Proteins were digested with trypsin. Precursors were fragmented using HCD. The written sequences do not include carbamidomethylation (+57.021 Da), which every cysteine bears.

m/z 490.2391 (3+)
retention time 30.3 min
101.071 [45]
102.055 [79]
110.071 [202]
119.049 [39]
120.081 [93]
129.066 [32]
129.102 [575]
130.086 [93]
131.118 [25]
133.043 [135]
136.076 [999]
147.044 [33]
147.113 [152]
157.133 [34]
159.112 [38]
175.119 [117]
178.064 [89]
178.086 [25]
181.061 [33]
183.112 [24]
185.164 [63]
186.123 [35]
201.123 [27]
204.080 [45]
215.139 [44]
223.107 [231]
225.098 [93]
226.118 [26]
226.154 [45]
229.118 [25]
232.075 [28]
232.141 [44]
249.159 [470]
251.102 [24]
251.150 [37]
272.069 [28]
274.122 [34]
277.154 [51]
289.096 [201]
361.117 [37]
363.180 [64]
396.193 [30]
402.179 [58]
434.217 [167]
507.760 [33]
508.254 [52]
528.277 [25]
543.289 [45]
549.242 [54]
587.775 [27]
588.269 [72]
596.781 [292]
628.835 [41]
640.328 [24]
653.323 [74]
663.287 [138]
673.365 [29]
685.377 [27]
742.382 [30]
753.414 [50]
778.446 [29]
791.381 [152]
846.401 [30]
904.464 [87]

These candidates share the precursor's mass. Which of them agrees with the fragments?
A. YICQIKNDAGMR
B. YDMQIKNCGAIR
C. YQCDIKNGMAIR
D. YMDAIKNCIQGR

Choice A, YICQIKNDAGMR. How many b and y ions match? 11 for A, 2 for B, 2 for C and 3 for D.

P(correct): 0.99
Ion assignments: 136.076: imm. Y; 249.159: a2; 596.781: y10(2+); 289.096: internal CQ; 434.217: y4; 791.381: y7; 663.287: y6; 133.043: imm. C(cam); 175.119: y1; 904.464: y8; 653.323: y11(2+); 588.269: y10-NH3(2+); 363.180: y3; 402.179: internal ICQ; 549.242: y5; 508.254: y9-NH3(2+); 277.154: b2; 101.071: imm. Q; 274.122: internal IC; 507.760: y9-H2O(2+); 129.066: internal AG; 396.193: y7(2+); 587.775: y10-H2O(2+)